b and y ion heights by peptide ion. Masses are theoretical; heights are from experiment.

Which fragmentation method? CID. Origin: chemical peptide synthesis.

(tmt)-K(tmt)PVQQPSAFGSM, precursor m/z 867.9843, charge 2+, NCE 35
721.432	100% b9++
1039.666	93% b5
587.428	82% b1
749.943	78% b10++
647.898	75% b8++
793.459	67% b11++
612.379	56% b7++
696.302	46% y7
911.608	33% b4
1148.541	28% y11
783.549	21% b3
1294.788	10% b8
1223.751	7% b7
568.863	6% b6++
441.180	4% y4
824.361	4% y8
512.217	3% y5
952.419	3% y9
294.112	2% y3
599.249	2% y6
684.481	2% b2
1441.857	1% b9

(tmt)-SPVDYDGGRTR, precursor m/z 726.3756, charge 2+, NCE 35
628.350	100% b4
906.441	60% b6
546.311	45% y5
824.401	37% y7
639.320	29% b10++
317.202	10% b1
568.278	7% y10++
1135.549	6% y10
1277.632	5% b10
661.338	4% y6
513.323	3% b3
791.414	3% b5
1176.585	3% b9
489.289	2% y4
588.796	2% b9++
273.659	1% y5++
276.167	1% y2
412.704	1% y7++
939.428	1% y8
1020.484	1% b8

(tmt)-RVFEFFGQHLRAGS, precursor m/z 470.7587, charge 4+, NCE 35
620.837	100% b8++
503.294	47% y5
556.808	40% b7++
320.680	28% y6++
454.763	23% b5++
640.353	22% y6
592.328	19% b13+++
413.220	17% y8++
390.210	15% y4
528.297	15% b6++
381.229	9% b4++
459.914	8% b9+++
560.288	7% y10++
689.367	7% b9++
549.642	5% b11+++
485.340	3% b2
486.754	3% y9++
497.608	3% b10+++
573.321	3% b12+++
386.271	2% b1
1112.609	2% b7
624.810	1% y11++
745.909	1% b10++
908.519	1% b5

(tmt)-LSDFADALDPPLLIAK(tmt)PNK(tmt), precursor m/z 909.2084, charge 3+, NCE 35
775.016	100% y10++
1177.594	40% b9
587.371	12% y3
878.446	11% b6
545.313	6% b3
1015.666	6% y5
1070.127	5% b16++
944.629	4% y4
376.276	3% y1
726.489	3% y9++
949.483	3% b7
1062.567	3% b8
1128.750	3% y6
508.337	2% y5++
692.382	2% b4
763.419	2% b5
832.529	2% y11++
924.590	2% y13++
1091.156	2% y16++
1241.835	2% y7
1549.024	2% y10
343.254	1% b1
889.071	1% y12++